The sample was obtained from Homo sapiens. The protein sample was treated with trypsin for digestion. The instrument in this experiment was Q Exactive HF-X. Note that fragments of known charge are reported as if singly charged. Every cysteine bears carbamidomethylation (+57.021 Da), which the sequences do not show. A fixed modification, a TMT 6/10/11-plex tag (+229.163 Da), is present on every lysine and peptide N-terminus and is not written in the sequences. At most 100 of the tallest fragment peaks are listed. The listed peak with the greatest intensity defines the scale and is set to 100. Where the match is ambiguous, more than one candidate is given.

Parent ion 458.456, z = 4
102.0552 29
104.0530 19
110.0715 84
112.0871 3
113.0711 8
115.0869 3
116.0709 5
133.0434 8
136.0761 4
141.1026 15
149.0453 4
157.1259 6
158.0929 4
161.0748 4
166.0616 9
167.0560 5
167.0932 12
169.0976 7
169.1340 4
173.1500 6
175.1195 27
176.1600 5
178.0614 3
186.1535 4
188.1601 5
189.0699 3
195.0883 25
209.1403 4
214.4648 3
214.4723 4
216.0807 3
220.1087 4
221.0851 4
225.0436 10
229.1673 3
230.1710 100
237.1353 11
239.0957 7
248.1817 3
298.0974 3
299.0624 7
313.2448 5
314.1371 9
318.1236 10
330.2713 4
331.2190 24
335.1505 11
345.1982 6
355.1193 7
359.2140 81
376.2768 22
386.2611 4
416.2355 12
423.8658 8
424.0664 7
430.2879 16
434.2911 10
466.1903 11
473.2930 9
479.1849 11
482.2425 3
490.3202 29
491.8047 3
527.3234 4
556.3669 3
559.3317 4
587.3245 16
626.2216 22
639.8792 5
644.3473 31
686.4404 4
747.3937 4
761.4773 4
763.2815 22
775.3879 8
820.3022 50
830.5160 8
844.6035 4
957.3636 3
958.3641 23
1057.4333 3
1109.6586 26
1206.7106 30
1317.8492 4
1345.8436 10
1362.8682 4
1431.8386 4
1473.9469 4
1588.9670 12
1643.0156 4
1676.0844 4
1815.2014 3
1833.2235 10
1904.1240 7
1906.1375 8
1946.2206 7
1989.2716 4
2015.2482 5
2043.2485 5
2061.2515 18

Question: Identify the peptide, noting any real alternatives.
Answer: EVEGMVHGHCMCR
Match confidence: 99%

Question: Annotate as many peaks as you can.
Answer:
tag ion 230.17
Imm-H 110.07
b1 359.21
y6 820.30
b4 644.35
Imm-E 102.06
y1 175.12
a1 331.22
y4 626.22
y5 763.28
Imm-M 104.05
b3 587.32
a2 430.29
y3 466.19
y7^2 479.18
y2 335.15
y2-17 318.12
Imm-C(cam) 133.04
b5 775.39
internal GHC 355.12
a5 747.39
a3 559.33
y1-17 158.09
Imm-R-17 112.09
y7 957.36

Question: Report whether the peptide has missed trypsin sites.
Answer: The peptide contains none.